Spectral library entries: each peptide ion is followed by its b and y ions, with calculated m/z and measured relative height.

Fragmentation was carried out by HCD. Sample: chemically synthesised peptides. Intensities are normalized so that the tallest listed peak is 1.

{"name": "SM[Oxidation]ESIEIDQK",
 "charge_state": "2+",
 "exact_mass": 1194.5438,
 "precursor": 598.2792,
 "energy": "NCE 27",
 "mzs": [147.113,235.075,275.171,364.117,390.198,451.149,503.282,554.763,564.233,632.325,693.276,745.409,806.360,832.441,921.387,961.484],
 "intensities": [0.060,0.630,0.240,0.260,0.280,0.110,0.180,0.120,0.040,0.350,0.070,0.240,0.040,0.520,0.030,1.000],
 "ann": ["y1","b2","y2","b3","y3","b4","y4","y9 2+","b5","y5","b6","y6","b7","y7","b8","y8"]}

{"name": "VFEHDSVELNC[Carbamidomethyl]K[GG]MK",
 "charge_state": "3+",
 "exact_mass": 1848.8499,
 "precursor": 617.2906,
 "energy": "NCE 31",
 "mzs": [147.113,247.144,278.153,358.156,397.686,520.291,628.273,680.322,715.305,737.842,794.365,802.364,814.373,875.898,907.449,943.416,1036.491,1056.500],
 "intensities": [0.370,0.070,0.150,0.150,0.070,0.290,0.120,0.530,0.420,0.090,1.000,0.130,0.450,0.180,0.390,0.840,0.160,0.110],
 "ann": ["y1","b2","y2","b6 2+","y5 2+","y3","b5","y4","b6","y11 2+","y5","y12 2+","b7","y13 2+","y6","b8","y7","b9"]}

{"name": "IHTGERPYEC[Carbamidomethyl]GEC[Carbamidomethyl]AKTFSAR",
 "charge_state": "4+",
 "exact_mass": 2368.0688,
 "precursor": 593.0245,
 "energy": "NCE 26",
 "mzs": [251.150,352.198,470.737,480.257,581.304,643.784,673.300,706.983,709.399,715.312,752.669,830.846,838.364],
 "intensities": [0.294,0.035,0.035,0.035,0.106,0.024,0.141,1.000,0.024,0.012,0.047,0.024,0.024],
 "ann": ["b2","b3","y8 2+","y4","y5","y11 2+","y17 3+","y18 3+","y6","b12 2+","y19 3+","b14 2+","y14 2+"]}

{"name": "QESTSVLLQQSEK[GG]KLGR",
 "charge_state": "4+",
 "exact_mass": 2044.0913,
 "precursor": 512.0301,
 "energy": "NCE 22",
 "mzs": [232.140,258.108,345.140,345.224,353.868,358.232,396.555,422.754,434.249,466.270,471.944,504.967,530.299,533.220,533.977,567.660,594.328,596.671,632.289,650.870,707.412,745.373,756.946,800.462,858.457,931.532],
 "intensities": [0.020,0.050,0.010,0.020,0.010,0.050,0.080,0.030,0.280,0.290,0.290,0.090,0.440,0.100,0.160,0.100,0.970,0.220,0.260,1.000,0.430,0.200,0.040,0.060,0.020,0.020],
 "ann": ["y2","b2","b3","y3","y8 3+","y5 2+","y9 3+","y6 2+","y10 3+","y7 2+","y11 3+","y12 3+","y8 2+","b5","y13 3+","y14 3+","y9 2+","y15 3+","b6","y10 2+","y11 2+","b7","y12 2+","y13 2+","b8","y7"]}